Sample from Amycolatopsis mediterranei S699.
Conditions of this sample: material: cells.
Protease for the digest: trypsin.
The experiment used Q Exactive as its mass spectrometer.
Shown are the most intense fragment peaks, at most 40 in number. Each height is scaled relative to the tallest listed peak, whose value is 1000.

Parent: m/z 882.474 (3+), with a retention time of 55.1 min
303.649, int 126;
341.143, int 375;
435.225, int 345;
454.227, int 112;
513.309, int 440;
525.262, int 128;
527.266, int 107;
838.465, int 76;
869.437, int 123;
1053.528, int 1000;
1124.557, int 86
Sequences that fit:
1) VLTVGDAVSLLPQDLAPSPGSDPAGLR (prob. 0.60)
Fragment annotation:
513.309,y(5)
869.437,y(9)
435.225,y(9)^2
1053.528,y(11)
527.266,y(11)^2
1124.557,y(12)
341.143,int(PQD)
454.227,int(LPQD)
525.262,int(PQDLA)